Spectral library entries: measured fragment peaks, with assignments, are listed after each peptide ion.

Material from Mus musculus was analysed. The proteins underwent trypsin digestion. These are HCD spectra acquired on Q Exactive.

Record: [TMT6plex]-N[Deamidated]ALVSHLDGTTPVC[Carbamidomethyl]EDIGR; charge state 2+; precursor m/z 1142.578
107.123 1
110.072 7 H immonium
116.071 2
120.958 1
121.624 1
135.650 1
138.600 1
158.093 4 y1-NH3
159.046 1
169.134 2
173.150 3
175.119 16 y1
176.160 2
179.580 1
186.076 1
188.160 2
215.114 2 y2-NH3
215.444 1
221.114 2
224.671 1
225.098 2 int SH
230.170 38 whole tag
232.141 2 y2
248.181 13
273.213 27
290.083 2 int C[Carbamidomethyl]E
328.197 2 y3-NH3
345.197 100 b1
345.225 38 y3
348.167 1
388.238 1 a2
405.107 6 int C[Carbamidomethyl]ED
416.235 22 b2
460.253 3 y4
481.292 1
501.323 6 a3
508.171 1
509.289 1
511.308 1 b3-H2O
529.319 25 b3
600.393 6 a4
601.228 3 int PVC[Carbamidomethyl]ED
624.356 1
625.360 2
628.387 15 b4
697.410 5 b5-H2O
715.418 7 b5
736.398 2
749.322 2 y6
758.424 1
824.489 2 a6
852.477 6 b6
945.447 6 y8
1080.587 7 b8
1083.581 1
1204.564 17 y11
1320.587 2
1352.869 2
1432.672 2 y13
1433.674 2 y13 13C
1577.699 1
1600.323 2
1941.936 2
2128.028 1
Confidence: 99%